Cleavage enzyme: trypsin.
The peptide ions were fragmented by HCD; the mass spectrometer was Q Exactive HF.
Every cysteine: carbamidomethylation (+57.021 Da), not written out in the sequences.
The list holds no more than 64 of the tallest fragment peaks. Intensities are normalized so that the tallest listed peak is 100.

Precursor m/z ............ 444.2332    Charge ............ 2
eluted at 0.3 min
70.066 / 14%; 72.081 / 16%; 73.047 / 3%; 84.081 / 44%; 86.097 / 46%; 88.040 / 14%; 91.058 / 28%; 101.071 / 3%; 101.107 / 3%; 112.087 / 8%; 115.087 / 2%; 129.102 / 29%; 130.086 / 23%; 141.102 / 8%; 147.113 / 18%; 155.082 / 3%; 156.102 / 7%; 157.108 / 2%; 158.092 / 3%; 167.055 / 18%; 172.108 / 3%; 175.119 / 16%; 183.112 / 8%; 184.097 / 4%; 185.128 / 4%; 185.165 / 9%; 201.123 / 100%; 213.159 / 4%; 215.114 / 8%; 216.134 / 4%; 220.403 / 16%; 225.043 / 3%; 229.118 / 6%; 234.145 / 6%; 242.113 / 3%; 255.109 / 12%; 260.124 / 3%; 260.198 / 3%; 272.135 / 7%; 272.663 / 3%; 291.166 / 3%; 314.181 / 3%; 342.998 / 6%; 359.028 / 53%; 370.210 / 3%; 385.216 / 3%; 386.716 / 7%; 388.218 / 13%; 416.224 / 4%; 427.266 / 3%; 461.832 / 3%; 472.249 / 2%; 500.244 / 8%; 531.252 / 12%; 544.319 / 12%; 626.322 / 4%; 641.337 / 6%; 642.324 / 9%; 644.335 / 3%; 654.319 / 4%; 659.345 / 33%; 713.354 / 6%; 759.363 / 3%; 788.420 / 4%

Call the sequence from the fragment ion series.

Precursor m/z 444.2332, charge 2+, neutral mass 886.452 Da.

y series read C-terminus first; origin at water plus a proton (19.018):
y1 147.113: +128.095 = K
y2 234.145: +87.032 = S
y3 291.166: +57.021 = G
y4 388.218: +97.052 = P
y5 544.319: +156.101 = R
y6 659.345: +115.026 = D
Step from the final y ion to the whole peptide (MH+): 228.11 = possibly D + L/I, or E + V

b series, N-terminal residue first, counted from a proton (1.007):
b2 229.118: +228.111 = possibly D + L/I, or E + V, or M + P
b4 500.244: +271.126 = possibly D + R
b6 654.319: +154.075 = possibly G + P
Last b ion to MH+ minus water: 215.13 = possibly K + S

From these steps alone: [228.111 Da]DRPGSK.

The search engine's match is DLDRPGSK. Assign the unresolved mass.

DL accounts for the 228.111 gap (calc. 228.111).
Whole peptide: calculated 886.451 Da, measured 886.452.

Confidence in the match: 99%
Fragment ions:
* 147.113 = y1
* 234.145 = y2
* 291.166 = y3
* 388.218 = y4
* 544.319 = y5
* 272.663 = y5^2+
* 659.345 = y6
* 386.716 = y7^2+
* 229.118 = b2
* 500.244 = b4
* 654.319 = b6
* 129.102 = y1-H2O
* 130.086 = y1-NH3
* 216.134 = y2-H2O
* 370.210 = y4-H2O
* 641.337 = y6-H2O
* 642.324 = y6-NH3
* 242.113 = b4-NH3^2+
* 88.040 = a1
* 201.123 = a2
* 472.249 = a4
* 626.322 = a6
* 155.082 = int. PG
* 272.135 = int. DR
* 385.216 = int. LDR
* 70.066 = immonium P
* 84.081 = immonium K-NH3
* 86.097 = immonium L/I
* 101.107 = immonium K
* 112.087 = immonium R-NH3